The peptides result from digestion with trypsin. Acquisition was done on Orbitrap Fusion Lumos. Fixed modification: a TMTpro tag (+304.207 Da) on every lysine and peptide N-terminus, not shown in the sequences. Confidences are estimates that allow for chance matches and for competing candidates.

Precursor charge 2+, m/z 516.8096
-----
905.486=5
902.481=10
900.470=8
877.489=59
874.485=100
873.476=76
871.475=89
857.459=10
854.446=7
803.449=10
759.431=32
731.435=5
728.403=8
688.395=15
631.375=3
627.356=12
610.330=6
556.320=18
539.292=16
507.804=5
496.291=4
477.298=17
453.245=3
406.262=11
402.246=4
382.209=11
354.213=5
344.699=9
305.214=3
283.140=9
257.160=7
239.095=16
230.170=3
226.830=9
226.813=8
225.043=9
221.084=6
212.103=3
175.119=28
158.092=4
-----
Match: TAPGGAVR
ID confidence: 99%
Other candidates: -
Formula: C38[13C]7H78N12[15N]2O13
Theoretical neutral mass: 1031.6048 Da
Error: -0.2 ppm
Matched intensity: 32%
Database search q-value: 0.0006
Precursor neutral mass: 1031.605 Da
Assigned peaks:
158.092  y1-NH3
175.119  y1
212.103  internal PGG
257.160  y2-NH3
283.140  internal APGG
305.214  intact tag
382.209  internal PGGAV
402.246  y4
406.262  b1
477.298  b2
507.804  prec-H2O^2
539.292  y6-NH3
556.320  y6
610.330  y7-NH3
627.356  y7
631.375  b4
688.395  b5
731.435  a6
759.431  b6